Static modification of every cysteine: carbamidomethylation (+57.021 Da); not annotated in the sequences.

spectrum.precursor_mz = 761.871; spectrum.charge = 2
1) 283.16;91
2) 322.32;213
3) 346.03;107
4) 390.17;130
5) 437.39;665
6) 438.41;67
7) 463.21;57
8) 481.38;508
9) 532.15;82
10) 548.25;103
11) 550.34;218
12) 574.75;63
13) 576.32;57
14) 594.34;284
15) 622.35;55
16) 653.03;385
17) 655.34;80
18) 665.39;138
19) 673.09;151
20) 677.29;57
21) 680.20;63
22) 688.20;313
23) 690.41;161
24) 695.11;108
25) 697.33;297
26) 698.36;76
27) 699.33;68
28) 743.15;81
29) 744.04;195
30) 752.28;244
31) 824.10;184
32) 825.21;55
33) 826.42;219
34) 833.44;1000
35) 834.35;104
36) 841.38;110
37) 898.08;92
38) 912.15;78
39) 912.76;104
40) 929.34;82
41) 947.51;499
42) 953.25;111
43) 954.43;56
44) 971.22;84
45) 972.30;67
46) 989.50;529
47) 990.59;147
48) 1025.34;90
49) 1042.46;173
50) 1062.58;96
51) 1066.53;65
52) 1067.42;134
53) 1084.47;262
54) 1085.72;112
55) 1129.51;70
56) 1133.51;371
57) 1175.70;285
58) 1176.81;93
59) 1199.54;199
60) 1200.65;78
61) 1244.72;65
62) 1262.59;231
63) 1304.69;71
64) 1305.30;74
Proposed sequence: FLEWNPAALSSCK (confidence 0.99)
Share of listed intensity explained: 41% | Residues the ladder does not order: P6-A7, S11-K13
Peak identities: 390.17 [b3] | 463.21 [y4-H2O] | 481.38 [y4] | 548.25 [a4] | 594.34 [y5] | 665.39 [y6] | 688.20 [y12^2+] | 690.41 [b5] | 833.44 [y8] | 834.35 [y8 M+1] | 841.38 [b7-NH3] | 947.51 [y9] | 1042.46 [b9] | 1129.51 [b10] | 1133.51 [y10] | 1199.54 [b11-NH3] | 1200.65 [b11-NH3 M+1] | 1244.72 [y11-H2O] | 1262.59 [y11]

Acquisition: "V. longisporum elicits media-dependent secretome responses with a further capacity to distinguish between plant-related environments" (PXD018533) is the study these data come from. Origin (species): Verticillium longisporum. Conditions of this sample: strain: Vl43; material: culture supernatant (exoproteome); medium: simulated xylem medium; time: 4 days in test medium after 4 days pre-culture. The peptides result from digestion with trypsin. Tandem mass spectra were obtained on LTQ Orbitrap Velos by means of CID fragmentation. Fragment masses are of low resolution, good to about 0.5 m/z.